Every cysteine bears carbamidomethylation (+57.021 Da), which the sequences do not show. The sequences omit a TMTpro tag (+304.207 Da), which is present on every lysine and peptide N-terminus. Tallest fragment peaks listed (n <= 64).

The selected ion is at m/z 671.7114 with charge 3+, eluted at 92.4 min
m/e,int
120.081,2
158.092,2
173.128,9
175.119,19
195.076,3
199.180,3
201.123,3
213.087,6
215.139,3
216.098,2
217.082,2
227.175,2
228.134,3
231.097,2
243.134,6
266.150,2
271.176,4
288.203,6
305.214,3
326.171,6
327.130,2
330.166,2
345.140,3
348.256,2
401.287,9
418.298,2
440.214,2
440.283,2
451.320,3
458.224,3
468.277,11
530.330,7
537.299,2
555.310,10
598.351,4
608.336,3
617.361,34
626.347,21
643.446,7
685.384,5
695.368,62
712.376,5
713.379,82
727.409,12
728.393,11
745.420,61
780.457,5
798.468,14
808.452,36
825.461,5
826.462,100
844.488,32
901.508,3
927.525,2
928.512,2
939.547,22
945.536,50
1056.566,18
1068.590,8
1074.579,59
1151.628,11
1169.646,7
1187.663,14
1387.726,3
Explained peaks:
b5: 826.46
b4: 713.38
b4-18: 695.37
y6: 745.42
y9: 1074.58
y8: 945.54
b5-18: 808.45
y5: 617.36
y7: 844.49
b6: 939.55
b3: 626.35
y1: 175.12
y9-18: 1056.57
y10: 1187.66
a5: 798.47
y6-18: 727.41
y6-17: 728.39
b8-18: 1151.63
b1: 468.28
b2: 555.31
y3: 401.29
int. SL-28: 173.13
b7: 1068.59
y4: 530.33
b8: 1169.65
y2: 288.20
int. ET-18: 213.09
int. IE: 243.13
y12-18^2: 685.38
y2-17: 271.18
a3: 598.35
int. SL: 201.12
b3-18: 608.34
int. IE-28: 215.14
tag ion: 305.21
int. LI-28: 199.18
int. QSE: 345.14
int. ETVQ: 458.22
int. VQ: 228.13
y8-17: 928.51
int. ETV: 330.17
a1: 440.28
b2-18: 537.30
y8-18: 927.53
int. QS: 216.10
int. LI: 227.18
y1-17: 158.09
int. ET: 231.10
int. QSE-18: 327.13
int. SE: 217.08
Matches:
- YSASLIETVQSEIIR [confident]
Elemental formula: C83[13C]7H150N20[15N]2O29
Error: +0.5 ppm
Cleavages seen: 14 of 14
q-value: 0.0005
Protein: Mitochondrial outer membrane protein SLC25A46 (Slc25a46, Q5EB62)
Protein positions: 217-231
Neutral mass: 2012.112 Da
Termini: one end was not made by the enzyme

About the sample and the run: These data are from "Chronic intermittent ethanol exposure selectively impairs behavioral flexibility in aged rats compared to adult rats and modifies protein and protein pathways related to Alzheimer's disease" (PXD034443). Species of origin: Rattus norvegicus. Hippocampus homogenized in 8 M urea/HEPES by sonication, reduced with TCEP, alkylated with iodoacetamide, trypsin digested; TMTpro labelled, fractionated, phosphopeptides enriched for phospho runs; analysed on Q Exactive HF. The sample was digested using trypsin. Note that the instrument was Q Exactive HF.